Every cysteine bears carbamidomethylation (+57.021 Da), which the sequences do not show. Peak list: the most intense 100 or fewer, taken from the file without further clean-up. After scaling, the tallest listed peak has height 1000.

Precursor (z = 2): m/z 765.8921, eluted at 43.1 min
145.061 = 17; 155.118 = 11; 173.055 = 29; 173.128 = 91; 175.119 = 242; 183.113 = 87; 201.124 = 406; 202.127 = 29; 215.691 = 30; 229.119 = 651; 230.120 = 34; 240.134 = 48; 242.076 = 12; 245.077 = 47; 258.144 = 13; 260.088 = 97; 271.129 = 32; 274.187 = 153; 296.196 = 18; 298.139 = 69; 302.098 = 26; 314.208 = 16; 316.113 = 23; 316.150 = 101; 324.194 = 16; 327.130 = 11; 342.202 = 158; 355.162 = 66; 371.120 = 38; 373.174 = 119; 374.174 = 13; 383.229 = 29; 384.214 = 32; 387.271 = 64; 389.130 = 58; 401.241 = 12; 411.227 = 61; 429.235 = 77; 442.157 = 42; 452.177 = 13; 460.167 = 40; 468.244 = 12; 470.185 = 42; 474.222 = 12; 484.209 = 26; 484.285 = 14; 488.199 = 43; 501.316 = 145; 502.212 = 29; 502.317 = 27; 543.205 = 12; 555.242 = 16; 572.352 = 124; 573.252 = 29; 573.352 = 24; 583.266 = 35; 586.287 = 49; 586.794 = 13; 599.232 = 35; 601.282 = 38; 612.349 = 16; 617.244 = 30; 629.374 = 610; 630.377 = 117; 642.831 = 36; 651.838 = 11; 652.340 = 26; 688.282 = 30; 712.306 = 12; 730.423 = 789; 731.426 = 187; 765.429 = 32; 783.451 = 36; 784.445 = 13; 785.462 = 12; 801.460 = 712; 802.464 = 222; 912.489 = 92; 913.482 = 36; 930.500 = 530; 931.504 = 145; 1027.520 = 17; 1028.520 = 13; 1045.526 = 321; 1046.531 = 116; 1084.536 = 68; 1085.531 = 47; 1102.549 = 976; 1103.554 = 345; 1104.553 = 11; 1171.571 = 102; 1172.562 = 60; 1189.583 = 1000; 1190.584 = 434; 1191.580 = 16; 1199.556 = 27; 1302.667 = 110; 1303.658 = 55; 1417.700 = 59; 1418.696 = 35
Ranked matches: {"LDLSGDEATGANIVR": 0.99}
Formula: C63H107N19O25
Explained intensity: 90%
Backbone bonds with an ion: 14 of 14
Measured neutral mass: 1529.770 Da
Residues the ladder does not order: none
Labelled peaks: 145.061 internal SG; 173.055 internal GD; 175.119 y1; 201.124 a2; 202.127 a2 isotope; 229.119 b2; 230.120 b2 isotope; 240.134 internal LSG-H2O; 242.076 internal SGD-H2O; 245.077 internal DE; 258.144 internal LSG; 260.088 internal SGD; 274.187 y2; 298.139 internal DLS-H2O; 302.098 internal GDE; 314.208 a3; 316.113 internal DEA; 316.150 internal DLS; 324.194 b3-H2O; 342.202 b3; 373.174 internal DLSG; 374.174 internal DLSG isotope; 387.271 y3; 389.130 internal SGDE; 401.241 a4; 411.227 b4-H2O; 429.235 b4; 468.244 b5-H2O; 484.285 y4-NH3; 501.316 y4; 502.317 y4 isotope; 572.352 y5; 573.352 y5 isotope; 586.287 y12-H2O²⁺; 586.794 y12-H2O²⁺ isotope; 601.282 b6; 612.349 y6-NH3; 629.374 y6; 630.377 y6 isotope; 642.831 y13-H2O²⁺; 651.838 y13²⁺; 730.423 y7; 731.426 y7 isotope; 783.451 y8-H2O; 801.460 y8; 802.464 y8 isotope; 912.489 y9-H2O; 930.500 y9; 931.504 y9 isotope; 1027.520 y10-H2O; 1028.520 y10-H2O isotope; 1045.526 y10; 1046.531 y10 isotope; 1084.536 y11-H2O; 1085.531 y11-H2O isotope; 1102.549 y11; 1103.554 y11 isotope; 1104.553 y11 2nd isotope; 1171.571 y12-H2O; 1189.583 y12; 1190.584 y12 isotope; 1191.580 y12 2nd isotope; 1302.667 y13; 1303.658 y13 isotope; 1417.700 y14; 1418.696 y14 isotope

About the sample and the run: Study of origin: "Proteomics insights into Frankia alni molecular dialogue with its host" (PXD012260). The sample was sourced from Frankia alni ACN14a. Sample conditions: strain: ACN14a. Enzymatic digestion was performed using trypsin. The measurements were made on Q Exactive.